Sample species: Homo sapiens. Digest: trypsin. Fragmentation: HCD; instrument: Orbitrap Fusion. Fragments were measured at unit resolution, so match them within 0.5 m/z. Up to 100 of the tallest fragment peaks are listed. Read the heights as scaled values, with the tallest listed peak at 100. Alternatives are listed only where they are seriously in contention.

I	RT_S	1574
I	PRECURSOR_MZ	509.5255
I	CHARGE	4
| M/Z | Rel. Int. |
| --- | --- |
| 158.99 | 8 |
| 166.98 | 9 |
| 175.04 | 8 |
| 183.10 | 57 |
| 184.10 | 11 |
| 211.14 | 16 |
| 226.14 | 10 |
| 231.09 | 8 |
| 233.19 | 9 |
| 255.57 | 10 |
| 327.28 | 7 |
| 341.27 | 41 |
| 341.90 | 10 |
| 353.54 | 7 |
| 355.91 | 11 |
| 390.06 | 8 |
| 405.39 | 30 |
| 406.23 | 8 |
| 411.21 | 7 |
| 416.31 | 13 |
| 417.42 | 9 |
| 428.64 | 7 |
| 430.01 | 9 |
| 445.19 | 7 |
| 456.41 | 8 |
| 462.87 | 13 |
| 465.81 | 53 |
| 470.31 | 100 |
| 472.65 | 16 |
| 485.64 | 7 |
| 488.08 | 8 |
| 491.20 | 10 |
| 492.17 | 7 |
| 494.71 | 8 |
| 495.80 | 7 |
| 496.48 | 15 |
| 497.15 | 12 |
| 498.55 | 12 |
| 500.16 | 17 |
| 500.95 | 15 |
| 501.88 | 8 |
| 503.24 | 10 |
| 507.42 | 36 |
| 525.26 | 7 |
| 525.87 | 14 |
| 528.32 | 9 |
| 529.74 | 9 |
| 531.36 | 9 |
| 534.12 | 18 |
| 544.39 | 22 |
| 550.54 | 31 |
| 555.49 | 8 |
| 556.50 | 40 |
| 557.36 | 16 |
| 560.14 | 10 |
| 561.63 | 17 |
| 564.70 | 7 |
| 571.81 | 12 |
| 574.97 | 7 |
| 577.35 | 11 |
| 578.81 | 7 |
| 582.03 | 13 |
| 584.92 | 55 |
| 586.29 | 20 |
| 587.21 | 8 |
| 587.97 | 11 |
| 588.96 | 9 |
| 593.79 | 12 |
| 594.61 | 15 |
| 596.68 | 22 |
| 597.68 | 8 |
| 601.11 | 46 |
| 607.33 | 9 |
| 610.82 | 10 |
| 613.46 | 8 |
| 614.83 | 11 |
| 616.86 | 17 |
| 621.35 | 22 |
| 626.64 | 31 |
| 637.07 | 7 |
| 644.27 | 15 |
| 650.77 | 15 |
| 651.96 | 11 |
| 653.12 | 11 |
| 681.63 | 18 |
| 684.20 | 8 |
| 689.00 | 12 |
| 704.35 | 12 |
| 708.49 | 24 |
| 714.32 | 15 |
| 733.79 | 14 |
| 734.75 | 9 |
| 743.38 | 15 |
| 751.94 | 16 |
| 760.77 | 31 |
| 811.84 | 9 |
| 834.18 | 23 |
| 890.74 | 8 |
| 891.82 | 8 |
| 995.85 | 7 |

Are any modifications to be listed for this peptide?
No modification to report.

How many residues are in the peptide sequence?
18 residues long.

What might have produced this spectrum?
ASPLFSQHTAADKHKLQR
Assignment confidence: very strong
Next best: none

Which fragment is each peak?
175.04 [y1], 416.31 [y3], 544.39 [y4], 534.12 [y9^2+], 653.12 [y11^2+], 760.77 [y13^2+], 507.42 [y13^3+], 834.18 [y14^2+], 890.74 [y15^2+], 626.64 [y16^3+], 158.99 [b2], 714.32 [b7-17], 341.27 [y5^2+ or a4], 556.50 [b11^2+ or y14^3+]